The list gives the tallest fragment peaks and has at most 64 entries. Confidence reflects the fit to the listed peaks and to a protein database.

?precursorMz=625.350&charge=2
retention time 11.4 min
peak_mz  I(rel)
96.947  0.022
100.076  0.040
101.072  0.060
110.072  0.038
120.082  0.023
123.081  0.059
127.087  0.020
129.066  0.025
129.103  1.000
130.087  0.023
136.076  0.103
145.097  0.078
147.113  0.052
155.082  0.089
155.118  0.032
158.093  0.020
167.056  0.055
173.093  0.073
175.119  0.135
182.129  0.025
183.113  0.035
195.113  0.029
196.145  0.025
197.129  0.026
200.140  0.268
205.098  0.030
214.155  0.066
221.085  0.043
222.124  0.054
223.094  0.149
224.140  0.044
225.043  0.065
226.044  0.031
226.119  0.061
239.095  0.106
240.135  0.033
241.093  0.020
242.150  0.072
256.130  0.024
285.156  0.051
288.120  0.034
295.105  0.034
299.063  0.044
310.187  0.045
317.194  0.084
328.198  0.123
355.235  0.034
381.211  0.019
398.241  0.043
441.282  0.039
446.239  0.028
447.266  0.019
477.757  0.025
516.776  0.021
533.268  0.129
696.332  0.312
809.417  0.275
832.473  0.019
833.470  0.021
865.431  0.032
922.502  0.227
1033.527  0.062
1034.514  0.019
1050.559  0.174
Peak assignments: 175.119 y1+, 317.194 y3+, 446.239 y4+, 533.268 y5+, 696.332 y6+, 809.417 y7+, 922.502 y8+, 1050.559 y9+, 200.140 b2+, 328.198 b3+, 441.282 b4+, 158.093 y1-NH3+, 1033.527 y9-NH3+, 516.776 y9-H2O++, 182.129 b2-H2O+, 183.113 b2-NH3+, 310.187 b3-H2O+, 214.155 int QL-CO, 242.150 int QL, 288.120 int SEA, 355.235 int QLL, 101.072 immonium Q, 136.076 immonium Y
ID: AKQLLYSEAAR, 99%
Mods: none; Formula: C55H92N16O17; Calculated monoisotopic mass: 1248.6826 Da; Share of listed intensity explained: 47%; Bond coverage: 8 of 10; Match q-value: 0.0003; Source protein: Chaperonin GroEL (groEL, A0A0K2G9S5); Species: Nitrospira moscoviensis; Observed mass: 1248.685 Da

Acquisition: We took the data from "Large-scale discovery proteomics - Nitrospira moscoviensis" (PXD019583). Taxonomy: Nitrospira moscoviensis. Experimental condition: strain: M-1; genome: NZ_CP011801.1; material: cells; medium: NOB mineral salts medium with nitrite; setting: membrane bioreactor, steady state; extract: membrane protein fraction (DDM solubilised). The peptides result from digestion with trypsin. The instrument used was Q Exactive.